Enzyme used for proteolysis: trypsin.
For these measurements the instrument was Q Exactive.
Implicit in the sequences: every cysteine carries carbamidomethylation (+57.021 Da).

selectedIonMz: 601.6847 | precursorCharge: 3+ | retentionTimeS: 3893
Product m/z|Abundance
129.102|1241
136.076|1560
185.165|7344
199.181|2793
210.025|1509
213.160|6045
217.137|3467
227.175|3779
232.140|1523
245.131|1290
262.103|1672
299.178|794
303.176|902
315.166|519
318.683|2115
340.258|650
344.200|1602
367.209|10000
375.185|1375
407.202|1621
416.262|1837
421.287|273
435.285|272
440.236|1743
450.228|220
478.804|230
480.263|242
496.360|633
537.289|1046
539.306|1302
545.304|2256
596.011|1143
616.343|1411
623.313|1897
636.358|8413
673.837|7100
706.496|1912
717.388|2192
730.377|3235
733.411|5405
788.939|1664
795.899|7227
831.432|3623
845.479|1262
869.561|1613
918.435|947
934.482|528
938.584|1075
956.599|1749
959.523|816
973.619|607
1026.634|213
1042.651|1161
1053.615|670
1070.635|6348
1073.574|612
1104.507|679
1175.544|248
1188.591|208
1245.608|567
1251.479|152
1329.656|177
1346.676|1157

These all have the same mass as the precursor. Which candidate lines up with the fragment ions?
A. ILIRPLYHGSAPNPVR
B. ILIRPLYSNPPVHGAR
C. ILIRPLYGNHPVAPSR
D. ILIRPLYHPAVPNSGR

B.

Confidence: 99%
Identified fragments:
mz,ion
303.176,y3
440.236,y4
539.306,y5
636.358,y6
318.683,y6²⁺
733.411,y7
367.209,y7²⁺
934.482,y9
788.939,y14²⁺
845.479,y15²⁺
227.175,b2
340.258,b3
496.360,b4
706.496,b6
869.561,b7
435.285,b7²⁺
956.599,b8
478.804,b8²⁺
1070.635,b9
938.584,b8-H2O
1053.615,b9-NH3
199.181,a2
596.011,prec-NH3³⁺
136.076,imm(Y)
Probably co-isolated: VIMITGDNKNTAEAIGR (3+, m/z 601.65): b2 213.160, y2 232.140, b3 344.200, y4 416.262, y5 545.304, y6 616.343, y7 717.388, b7 730.377, y8 831.432, y9 959.523, y10 1073.574, y11 1188.591